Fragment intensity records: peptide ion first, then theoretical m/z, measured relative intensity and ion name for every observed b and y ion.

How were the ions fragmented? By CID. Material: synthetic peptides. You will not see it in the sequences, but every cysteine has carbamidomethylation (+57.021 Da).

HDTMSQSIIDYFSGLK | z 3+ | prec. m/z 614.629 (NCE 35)
243.094|3 "b4++"
253.093|2 "b2"
260.197|2 "y2"
286.610|3 "b5++"
317.218|8 "y3"
350.640|3 "b6++"
354.141|2 "b3"
357.695|3 "y6++"
394.156|14 "b7++"
404.250|11 "y4"
415.208|3 "y7++"
450.698|62 "b8++"
471.750|39 "y8++"
485.181|9 "b4"
507.240|77 "b9++"
528.292|13 "y9++"
551.319|28 "y5"
564.753|12 "b10++"
571.808|6 "y10++"
572.213|8 "b5"
635.838|4 "y11++"
646.285|12 "b11++"
679.354|2 "y12++"
700.272|8 "b6"
714.382|27 "y6"
719.819|16 "b12++"
763.335|20 "b13++"
787.304|28 "b7"
791.846|10 "b14++"
795.398|31 "y14++"
829.409|59 "y7"
848.388|93 "b15++"
852.911|3 "y15++"
900.388|30 "b8"
942.493|100 "y8"
1013.472|3 "b9"
1055.577|4 "y9"
1128.499|4 "b10"
1142.609|2 "y10"

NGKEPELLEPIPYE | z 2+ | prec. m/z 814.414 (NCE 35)
300.167|1 "b3"
311.124|6 "y2"
408.177|79 "y3"
429.209|7 "b4"
521.261|3 "y4"
554.288|4 "b10++"
610.830|2 "b11++"
618.313|34 "y5"
655.305|5 "b6"
659.356|2 "b12++"
728.882|2 "y12++"
740.888|13 "b13++"
747.356|41 "y6"
757.393|3 "y13++"
768.389|11 "b7"
860.440|8 "y7"
881.473|49 "b8"
973.524|5 "y8"
1010.515|45 "b9"
1107.568|2 "b10"
1199.619|11 "y10"
1220.652|100 "b11"
1328.662|4 "y11"

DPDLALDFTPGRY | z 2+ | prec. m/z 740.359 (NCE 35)
213.087|1 "b2"
338.182|1 "y2"
395.204|3 "y3"
441.198|1 "b4"
492.257|100 "y4"
512.235|22 "b5"
593.304|48 "y5"
625.319|42 "b6"
649.822|19 "b12++"
855.400|53 "y7"
887.415|38 "b8"
968.484|33 "y8"
988.462|74 "b9"
1085.515|1 "b10"
1298.638|1 "b12"

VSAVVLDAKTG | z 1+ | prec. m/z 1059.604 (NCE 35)
357.213|6 "b4"
376.219|2 "y4"
456.282|5 "b5"
491.246|4 "y5"
569.366|9 "b6"
604.330|8 "y6"
684.393|13 "b7"
703.398|6 "y7"
755.430|27 "b8"
802.467|2 "y8"
873.504|3 "y9"
883.525|21 "b9"
960.536|4 "y10"
984.572|100 "b10"

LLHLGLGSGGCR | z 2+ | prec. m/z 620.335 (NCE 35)
364.234|30 "b3"
392.171|5 "y3"
449.193|13 "y4"
477.318|19 "b4"
507.251|100 "y10++"
533.279|2 "b11++"
534.340|10 "b5"
536.225|9 "y5"
563.793|6 "y11++"
593.246|37 "y6"
647.424|23 "b6"
704.445|6 "b7"
706.330|11 "y7"
763.352|66 "y8"
791.477|4 "b8"
848.499|2 "b9"
876.436|31 "y9"
1013.495|5 "y10"
1065.551|2 "b11"

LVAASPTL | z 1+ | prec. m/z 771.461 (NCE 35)
233.150|4 "y2"
284.197|5 "b3"
330.202|100 "y3"
355.234|3 "b4"
417.234|47 "y4"
442.266|78 "b5"
488.271|15 "y5"
539.319|8 "b6"
559.309|38 "y6"
640.366|31 "b7"
658.377|12 "y7"

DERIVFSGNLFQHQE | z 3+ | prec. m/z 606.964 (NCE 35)
245.077|1 "b2"
276.119|4 "y2"
307.169|1 "b5++"
344.656|15 "y5++"
380.703|4 "b6++"
401.178|10 "b3"
413.178|42 "y3"
424.219|7 "b7++"
452.730|5 "b8++"
458.220|6 "y7++"
486.730|5 "y8++"
509.751|27 "b9++"
514.262|6 "b4"
530.246|9 "y9++"
541.237|54 "y4"
566.293|100 "b10++"
613.330|16 "b5"
639.828|26 "b11++"
653.315|5 "y11++"
688.305|95 "y5"
703.857|48 "b12++"
709.857|2 "y12++"
760.399|16 "b6"
772.386|12 "b13++"
787.907|2 "y13++"
801.389|10 "y6"
836.416|28 "b14++"
847.431|8 "b7"
904.452|7 "b8"
915.432|5 "y7"
972.453|2 "y8"
1018.495|16 "b9"
1059.485|2 "y9"
1131.579|10 "b10"